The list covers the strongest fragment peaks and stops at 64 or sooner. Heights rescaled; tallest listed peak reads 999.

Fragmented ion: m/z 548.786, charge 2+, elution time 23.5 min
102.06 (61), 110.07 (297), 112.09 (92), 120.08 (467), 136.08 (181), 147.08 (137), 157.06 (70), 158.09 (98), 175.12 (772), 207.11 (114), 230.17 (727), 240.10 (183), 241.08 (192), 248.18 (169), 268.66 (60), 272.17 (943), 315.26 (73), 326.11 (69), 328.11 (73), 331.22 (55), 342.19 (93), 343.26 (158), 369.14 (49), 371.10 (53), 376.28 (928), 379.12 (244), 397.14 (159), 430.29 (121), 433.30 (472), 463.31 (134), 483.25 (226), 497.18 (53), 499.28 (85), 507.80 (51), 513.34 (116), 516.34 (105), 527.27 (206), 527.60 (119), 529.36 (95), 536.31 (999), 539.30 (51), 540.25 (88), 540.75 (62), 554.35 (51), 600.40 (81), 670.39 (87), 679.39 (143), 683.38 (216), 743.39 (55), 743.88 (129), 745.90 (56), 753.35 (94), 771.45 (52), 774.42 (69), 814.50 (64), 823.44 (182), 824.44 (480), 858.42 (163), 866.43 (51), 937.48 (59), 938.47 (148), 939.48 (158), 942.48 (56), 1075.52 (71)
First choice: [TMT6plex]-LSVAGNC[Trioxidation]R [tentative]
Peak annotations:
102.06 61 none
110.07 297 none
112.09 92 Imm-R-17
120.08 467 none
136.08 181 none
147.08 137 none
157.06 70 none
158.09 98 y1-17
175.12 772 y1
207.11 114 none
230.17 727 intact tag
240.10 183 none
241.08 192 none
248.18 169 none
268.66 60 none
272.17 943 none
315.26 73 a1
326.11 69 y2
328.11 73 none
331.22 55 none
342.19 93 none
343.26 158 b1
369.14 49 none
371.10 53 none
376.28 928 none
379.12 244 none
397.14 159 none
430.29 121 b2
433.30 472 none
463.31 134 none
483.25 226 none
497.18 53 y4
499.28 85 none
507.80 51 none
513.34 116 none
516.34 105 none
527.27 206 none
527.60 119 none
529.36 95 b3
536.31 999 none
539.30 51 none
540.25 88 none
540.75 62 none
554.35 51 none
600.40 81 b4
670.39 87 none
679.39 143 none
683.38 216 none
743.39 55 none
743.88 129 none
745.90 56 none
753.35 94 none
771.45 52 b6
774.42 69 none
814.50 64 none
823.44 182 none
824.44 480 none
858.42 163 none
866.43 51 none
937.48 59 none
938.47 148 none
939.48 158 none
942.48 56 none
1075.52 71 none

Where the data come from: The biological source of the sample is Rattus norvegicus. Sample conditions: material: adenohypophysis; multiplexed conditions: negative control and GnRH (gonadorelin) treated. Digestion enzyme: trypsin. Fragment spectra were generated by HCD and measured on Q Exactive HF.